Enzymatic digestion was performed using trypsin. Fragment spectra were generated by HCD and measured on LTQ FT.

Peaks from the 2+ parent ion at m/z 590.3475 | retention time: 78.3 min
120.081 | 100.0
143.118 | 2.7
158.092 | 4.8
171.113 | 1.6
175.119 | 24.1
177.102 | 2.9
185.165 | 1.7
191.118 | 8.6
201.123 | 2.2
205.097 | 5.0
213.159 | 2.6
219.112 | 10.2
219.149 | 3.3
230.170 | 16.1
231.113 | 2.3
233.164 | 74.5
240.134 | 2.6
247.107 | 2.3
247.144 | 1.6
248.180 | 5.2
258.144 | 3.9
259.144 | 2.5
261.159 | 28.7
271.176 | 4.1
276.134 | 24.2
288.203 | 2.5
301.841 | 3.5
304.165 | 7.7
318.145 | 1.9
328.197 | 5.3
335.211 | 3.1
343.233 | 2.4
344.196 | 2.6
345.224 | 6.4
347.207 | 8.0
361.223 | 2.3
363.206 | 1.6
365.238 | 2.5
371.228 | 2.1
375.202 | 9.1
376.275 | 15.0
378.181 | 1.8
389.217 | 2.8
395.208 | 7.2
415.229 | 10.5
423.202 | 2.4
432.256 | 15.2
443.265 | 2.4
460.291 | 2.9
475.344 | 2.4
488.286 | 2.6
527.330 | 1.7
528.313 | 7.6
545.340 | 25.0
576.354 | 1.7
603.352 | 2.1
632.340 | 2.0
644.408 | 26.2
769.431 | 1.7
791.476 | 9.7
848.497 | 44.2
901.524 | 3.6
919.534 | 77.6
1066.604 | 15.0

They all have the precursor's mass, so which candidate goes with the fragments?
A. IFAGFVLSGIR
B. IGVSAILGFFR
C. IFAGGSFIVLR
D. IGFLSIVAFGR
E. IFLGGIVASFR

A
b and y ions that find a matching peak: 12 for A, 3 for B, 8 for C, 3 for D and 5 for E.

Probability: 99%
Labelled peaks: immonium F 120.081, y9 919.534, a2 233.164, y8 848.497, b2 261.159, y6 644.408, y5 545.340, internal FAG 276.134, y1 175.119, y4 432.256, y10 1066.604, y4-NH3 415.229, internal FA 219.112, y7 791.476, internal AGFV 375.202, internal FA-CO 191.118, internal GFV 304.165, y5-NH3 528.313, y3 345.224, y3-NH3 328.197, internal GF 205.097, y1-NH3 158.092, y2-NH3 271.176, internal LSG 258.144, y9-H2O 901.524, internal FV-CO 219.149, internal GF-CO 177.102, b4 389.217, internal GI-CO 143.118, internal VL 213.159, internal LSG-H2O 240.134, y2 288.203, internal FAGF 423.202, a4 361.223, internal LS 201.123, internal LSGI 371.228, internal VL-CO 185.165, y5-H2O 527.330, internal GI 171.113, internal FV 247.144